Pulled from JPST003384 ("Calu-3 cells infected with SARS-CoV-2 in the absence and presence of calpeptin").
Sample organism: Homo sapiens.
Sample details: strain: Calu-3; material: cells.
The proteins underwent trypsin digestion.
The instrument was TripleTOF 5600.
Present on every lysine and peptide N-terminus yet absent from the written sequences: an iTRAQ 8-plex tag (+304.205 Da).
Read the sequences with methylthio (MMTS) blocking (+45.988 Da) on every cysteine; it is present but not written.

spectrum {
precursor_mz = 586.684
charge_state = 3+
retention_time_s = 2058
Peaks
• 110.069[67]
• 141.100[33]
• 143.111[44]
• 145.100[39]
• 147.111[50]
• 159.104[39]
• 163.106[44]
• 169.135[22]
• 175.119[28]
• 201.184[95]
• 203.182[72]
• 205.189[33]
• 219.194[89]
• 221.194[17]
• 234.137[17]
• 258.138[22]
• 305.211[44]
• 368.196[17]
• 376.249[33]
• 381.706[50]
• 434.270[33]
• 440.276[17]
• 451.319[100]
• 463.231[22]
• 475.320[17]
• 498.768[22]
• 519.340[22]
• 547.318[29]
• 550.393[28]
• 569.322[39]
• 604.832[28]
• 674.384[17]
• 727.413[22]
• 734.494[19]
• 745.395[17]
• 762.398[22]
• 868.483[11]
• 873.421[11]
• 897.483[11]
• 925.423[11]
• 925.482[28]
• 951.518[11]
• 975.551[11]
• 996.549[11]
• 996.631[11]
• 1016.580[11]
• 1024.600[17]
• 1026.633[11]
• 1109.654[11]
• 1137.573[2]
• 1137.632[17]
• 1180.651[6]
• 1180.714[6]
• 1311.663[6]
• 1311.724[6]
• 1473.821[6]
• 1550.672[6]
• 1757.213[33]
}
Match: ERGDYVLAVK - 0.98
Monoisotopic mass: 1757.0297 Da
Explained intensity: 26%
Cleavages seen: 6 of 9
From protein: Filamin-B (FLNB, O75369)
Protein's organism: Homo sapiens
Order not fixed by the main ion series: E1-D4
Labelled peaks: tag ion = 305.211 | b4²⁺ = 381.706 | y1 = 451.319 | b5²⁺ = 463.231 | y2 = 550.393 | b7²⁺ = 569.322 | b8²⁺ = 604.832 | y4 = 734.494 | b4 = 762.398 | b5 = 925.482 | y6 = 996.631 | b7 = 1137.632